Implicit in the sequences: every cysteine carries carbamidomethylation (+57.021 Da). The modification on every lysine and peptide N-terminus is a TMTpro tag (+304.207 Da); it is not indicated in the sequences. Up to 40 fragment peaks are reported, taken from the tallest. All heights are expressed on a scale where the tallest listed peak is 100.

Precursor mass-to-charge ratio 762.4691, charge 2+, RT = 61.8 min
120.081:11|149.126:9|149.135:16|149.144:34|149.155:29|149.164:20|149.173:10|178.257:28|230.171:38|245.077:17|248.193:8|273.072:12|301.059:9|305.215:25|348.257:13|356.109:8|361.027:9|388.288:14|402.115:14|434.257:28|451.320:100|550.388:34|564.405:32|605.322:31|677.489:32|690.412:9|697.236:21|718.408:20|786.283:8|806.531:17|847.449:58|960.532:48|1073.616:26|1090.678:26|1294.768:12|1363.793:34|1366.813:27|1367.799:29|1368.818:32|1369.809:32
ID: EGNLELLK
Est. probability: 99%
Modifications: only the fixed ones
Elemental formula: C56[13C]14H120N12[15N]4O20
Error: +1.3 ppm
Cleavages seen: 6 of 7
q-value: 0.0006
Precursor neutral mass: 1522.924 Da
Ion assignments:
- y1 +K, 451.320
- y2 +L, 564.405
- y3 +L, 677.489
- y4 +E, 806.531
- y7 +GNL, 1090.678
- b1 +E, 434.257
- b3 +GN, 605.322
- b4 +L, 718.408
- b5 +E, 847.449
- b6 +L, 960.532
- b7 +L, 1073.616
- a4, 690.412
- tag ion, 305.215

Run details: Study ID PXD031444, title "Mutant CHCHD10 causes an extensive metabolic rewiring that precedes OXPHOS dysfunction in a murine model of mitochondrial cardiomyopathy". Species of origin: Mus musculus. Sample conditions: material: heart. For digestion, trypsin was used. Fragmentation by HCD; spectra measured on Orbitrap Fusion Lumos.